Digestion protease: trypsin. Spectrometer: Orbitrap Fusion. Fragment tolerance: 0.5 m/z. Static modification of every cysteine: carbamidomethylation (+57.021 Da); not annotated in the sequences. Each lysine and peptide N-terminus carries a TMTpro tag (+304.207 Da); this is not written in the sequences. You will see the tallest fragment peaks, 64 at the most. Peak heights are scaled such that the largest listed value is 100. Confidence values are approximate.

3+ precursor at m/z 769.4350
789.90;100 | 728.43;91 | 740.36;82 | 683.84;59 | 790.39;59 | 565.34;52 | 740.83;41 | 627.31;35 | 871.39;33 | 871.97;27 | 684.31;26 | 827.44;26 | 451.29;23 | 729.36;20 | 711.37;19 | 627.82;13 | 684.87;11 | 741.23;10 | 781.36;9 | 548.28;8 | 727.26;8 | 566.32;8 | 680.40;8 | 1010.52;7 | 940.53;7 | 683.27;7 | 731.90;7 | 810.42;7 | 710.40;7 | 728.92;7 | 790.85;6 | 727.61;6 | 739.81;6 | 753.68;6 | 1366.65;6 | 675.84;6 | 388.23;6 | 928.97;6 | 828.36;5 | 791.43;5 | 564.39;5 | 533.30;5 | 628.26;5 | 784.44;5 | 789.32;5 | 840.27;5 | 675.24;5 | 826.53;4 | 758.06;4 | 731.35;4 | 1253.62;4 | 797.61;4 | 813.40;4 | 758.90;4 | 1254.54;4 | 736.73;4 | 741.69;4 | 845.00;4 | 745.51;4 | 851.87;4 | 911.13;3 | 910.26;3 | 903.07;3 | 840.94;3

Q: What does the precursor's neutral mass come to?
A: Computed: 2305.283 Da. Method: (m/z − 1.00728) × 3.

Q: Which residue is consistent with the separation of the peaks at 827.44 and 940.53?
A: The difference is 113.09, which corresponds to leucine or isoleucine (L/I), residue mass 113.08.

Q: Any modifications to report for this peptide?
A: None.

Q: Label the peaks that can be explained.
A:
y1 451.29
y2 565.34
y3 728.43
y4 827.44
y5 940.53
b2 533.30
b3 680.40
b4 781.36
b6 1010.52
b8 1253.62
b8²⁺ 627.31
b9 1366.65
b9²⁺ 683.84
b10²⁺ 740.36
b11²⁺ 789.90
b12²⁺ 871.39
y2-NH3 548.28
y3-H2O 710.40
y3-NH3 711.37
y4-NH3 810.42
b10-H2O²⁺ 731.35
y2 isotope 566.32
y4 isotope 828.36
b8 isotope 1254.54

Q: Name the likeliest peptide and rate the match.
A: DIFTTQNELLVYNK, 0.99